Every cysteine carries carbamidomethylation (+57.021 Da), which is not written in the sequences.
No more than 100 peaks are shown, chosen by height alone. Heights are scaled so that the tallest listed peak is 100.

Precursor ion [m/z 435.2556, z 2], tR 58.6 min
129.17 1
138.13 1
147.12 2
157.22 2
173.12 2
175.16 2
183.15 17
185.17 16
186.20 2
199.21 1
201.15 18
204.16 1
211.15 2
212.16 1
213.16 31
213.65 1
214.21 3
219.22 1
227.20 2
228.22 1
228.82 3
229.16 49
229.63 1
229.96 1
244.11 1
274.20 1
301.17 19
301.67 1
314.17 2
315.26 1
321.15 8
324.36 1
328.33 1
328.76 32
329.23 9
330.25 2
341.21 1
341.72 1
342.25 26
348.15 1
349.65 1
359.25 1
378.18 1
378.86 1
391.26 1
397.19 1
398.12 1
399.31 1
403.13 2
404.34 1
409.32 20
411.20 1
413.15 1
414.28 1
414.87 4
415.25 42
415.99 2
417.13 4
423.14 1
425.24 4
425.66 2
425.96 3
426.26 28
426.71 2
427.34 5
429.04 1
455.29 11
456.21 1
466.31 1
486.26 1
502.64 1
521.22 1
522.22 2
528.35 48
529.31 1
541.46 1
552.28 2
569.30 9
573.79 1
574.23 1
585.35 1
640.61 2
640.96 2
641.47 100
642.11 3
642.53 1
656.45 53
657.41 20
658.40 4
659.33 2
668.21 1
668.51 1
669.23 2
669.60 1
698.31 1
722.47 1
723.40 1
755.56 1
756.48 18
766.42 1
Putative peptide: LDLINPGK
Probability correct: 99%
Chemical formula: C39H68N10O12 | Precursor mass error: -5.9 ppm | Explained intensity: 55% | Bond coverage: 5 of 7
Interpreted peaks: 201.15 a2, 211.15 b2-H2O, 229.16 b2, 301.17 y3, 314.17 a3, 321.15 y6++, 342.25 b3, 415.25 y4, 426.26 parent-H2O++, 455.29 b4, 456.21 b4 isotope, 528.35 y5, 529.31 y5 isotope, 569.30 b5, 641.47 y6, 756.48 y7

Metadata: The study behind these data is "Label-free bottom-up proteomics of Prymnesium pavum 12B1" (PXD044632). Sample from Prymnesium parvum. Recorded for this sample: strain: 12B1; material: lyophilized cell pellet; extract: tryptic peptides (urea/SDS lysate). Protease used: trypsin. Setup: Orbitrap Fusion, CID. Low-resolution MS/MS; allow 0.5 m/z on fragment masses.